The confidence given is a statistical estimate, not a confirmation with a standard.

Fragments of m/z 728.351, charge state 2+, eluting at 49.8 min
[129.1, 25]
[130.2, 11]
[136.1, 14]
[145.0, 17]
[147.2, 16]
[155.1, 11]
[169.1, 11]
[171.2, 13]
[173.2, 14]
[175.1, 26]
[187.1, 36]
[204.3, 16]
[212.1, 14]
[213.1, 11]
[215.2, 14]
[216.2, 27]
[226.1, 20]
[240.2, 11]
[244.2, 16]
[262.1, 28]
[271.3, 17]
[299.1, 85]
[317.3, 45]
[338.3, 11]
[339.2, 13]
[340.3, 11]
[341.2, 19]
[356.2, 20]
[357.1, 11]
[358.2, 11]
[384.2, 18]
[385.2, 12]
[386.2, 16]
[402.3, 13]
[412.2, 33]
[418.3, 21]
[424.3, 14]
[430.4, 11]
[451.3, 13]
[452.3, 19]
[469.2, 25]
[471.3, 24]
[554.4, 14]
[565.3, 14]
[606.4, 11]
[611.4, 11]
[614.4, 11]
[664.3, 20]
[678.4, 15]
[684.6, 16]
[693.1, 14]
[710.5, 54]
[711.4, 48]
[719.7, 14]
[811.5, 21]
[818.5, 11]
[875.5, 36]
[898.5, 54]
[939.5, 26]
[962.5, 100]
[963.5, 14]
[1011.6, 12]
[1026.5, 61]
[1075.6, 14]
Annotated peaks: b2 = 145.0 | y1 = 175.1 | b3 = 216.2 | y2-H2O = 244.2 | y2 = 262.1 | b4-H2O = 299.1 | b4 = 317.3 | a5 = 402.3 | b5-H2O = 412.2 | y4 = 418.3 | b5 = 430.4 | y5 = 565.3 | y6 = 678.4 | precursor-H2O++ = 719.7 | y9 = 939.5 | y10 = 1026.5
Sequence: SGATISGGM[Oxidation]LM[Oxidation]GVSR
Estimated probability: 99%
Mods: oxidation on M9 and oxidation on M11 | Calculated mass: 1454.6857 Da | Neutral mass: 1454.687 Da | Residues the ladder does not order: S1-G2, G7-M9, G12-V13

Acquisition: The analysed material came from Salmonella phage SPN3US. Sample conditions: material: cells; medium: M9CA medium with glucose. Protease: trypsin. These spectra were measured on Orbitrap Fusion Lumos. Expect fragment mass errors of up to 0.5 m/z.